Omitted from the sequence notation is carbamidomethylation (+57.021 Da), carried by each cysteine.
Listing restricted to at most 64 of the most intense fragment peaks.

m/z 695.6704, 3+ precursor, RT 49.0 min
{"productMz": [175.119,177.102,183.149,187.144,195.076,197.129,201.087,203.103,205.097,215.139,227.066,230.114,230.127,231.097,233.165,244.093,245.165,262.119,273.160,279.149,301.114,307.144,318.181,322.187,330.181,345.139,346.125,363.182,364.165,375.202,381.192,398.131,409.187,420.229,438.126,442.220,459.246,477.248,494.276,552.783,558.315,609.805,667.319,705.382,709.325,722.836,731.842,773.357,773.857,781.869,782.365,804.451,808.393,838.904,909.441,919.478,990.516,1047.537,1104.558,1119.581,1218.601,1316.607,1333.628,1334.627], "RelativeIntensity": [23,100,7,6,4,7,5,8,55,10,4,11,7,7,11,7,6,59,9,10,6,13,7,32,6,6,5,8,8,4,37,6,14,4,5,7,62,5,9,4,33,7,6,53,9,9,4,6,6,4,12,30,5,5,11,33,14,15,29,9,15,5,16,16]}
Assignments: 175.119 y1 +R, 322.187 y2 +F, 459.246 y3 +H, 230.127 y3++, 558.315 y4 +V, 705.382 y5 +F, 804.451 y6 +V, 919.478 y7 +D, 990.516 y8 +A, 1047.537 y9 +G, 1104.558 y10 +G, 552.783 y10++, 1218.601 y11 +N, 609.805 y11++, 1333.628 y12 +D, 667.319 y12++, 731.842 y13++ +Q(+0.98), 782.365 y14++ +T, 838.904 y15++ +I, 205.097 b2 +GF, 262.119 b3 +G, 409.187 b4 +F, 442.220 y3-NH3, 1316.607 y12-NH3, 722.836 y13-H2O++, 773.357 y14-H2O++, 773.857 y14-NH3++, 177.102 a2, 381.192 a4, 187.144 int(IT-CO), 197.129 int(IT-H2O), 203.103 int(TQ(+0.98)-CO), 215.139 int(IT), 231.097 int(TQ(+0.98)), 244.093 int(GAD), 301.114 int(GGAD), 318.181 int(GFI), 346.125 int(TQ(+0.98)D), 1334.627 y12 13C
Ranking: {"GFGFITQ(+0.98)DNGGADVFVHFR": "more likely than not, 75%", "GFGFITQDNGGADVFVHFR with an M+1 precursor": "less likely, 25%"}

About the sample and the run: Taxon: Aliivibrio salmonicida LFI1238. Protease for the digest: trypsin. Instrument used: Q Exactive. Fragmentation used: HCD.